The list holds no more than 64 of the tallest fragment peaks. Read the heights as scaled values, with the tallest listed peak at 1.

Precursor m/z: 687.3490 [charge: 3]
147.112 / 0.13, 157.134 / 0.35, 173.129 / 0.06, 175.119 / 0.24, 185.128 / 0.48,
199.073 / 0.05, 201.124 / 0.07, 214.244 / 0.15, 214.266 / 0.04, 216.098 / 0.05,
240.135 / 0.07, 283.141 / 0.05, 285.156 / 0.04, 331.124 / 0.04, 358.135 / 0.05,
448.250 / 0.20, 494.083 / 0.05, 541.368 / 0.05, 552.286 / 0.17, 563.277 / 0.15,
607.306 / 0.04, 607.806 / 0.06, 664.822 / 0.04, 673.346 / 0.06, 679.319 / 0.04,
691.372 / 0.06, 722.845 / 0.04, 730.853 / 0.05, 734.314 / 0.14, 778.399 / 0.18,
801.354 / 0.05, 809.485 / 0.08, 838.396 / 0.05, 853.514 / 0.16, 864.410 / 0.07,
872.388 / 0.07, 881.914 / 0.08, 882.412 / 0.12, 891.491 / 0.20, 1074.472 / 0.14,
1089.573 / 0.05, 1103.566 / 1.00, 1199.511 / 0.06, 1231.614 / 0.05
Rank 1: IALSSQDNQPDLSKDTTAR [0.99]
Modified residues: none
Precursor error: +3.4 ppm
Explained intensity: 70%
Bonds covered: 12 of 18
Protein's organism: Dreissena polymorpha
Neutral mass: 2059.025 Da
Order taken from the database: I1-A2, S5-Q6, D7-N8, P10-D11, T16-A18
Fragment ions: y10 at 1103.566, b2 at 185.128, a2 at 157.134, y1 at 175.119, y8 at 891.491, y4 at 448.250, y7 at 778.399, y10^2+ at 552.286, y5 at 563.277, y16^2+ isotope at 882.412, y16^2+ at 881.914, internal LS at 201.124, y11-NH3^2+ at 607.806, y6 at 691.372, internal LS-CO at 173.129, y11 at 1231.614, y15^2+ at 838.396, y13^2+ at 730.853, internal SQ at 216.098, internal QDN at 358.135, internal SQD at 331.124, y12-NH3^2+ at 664.822, y11-H2O^2+ at 607.306

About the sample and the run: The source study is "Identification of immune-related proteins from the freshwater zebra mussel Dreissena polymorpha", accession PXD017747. Taxonomy: Dreissena polymorpha. Digestion was done with trypsin. Instrument = Q Exactive HF.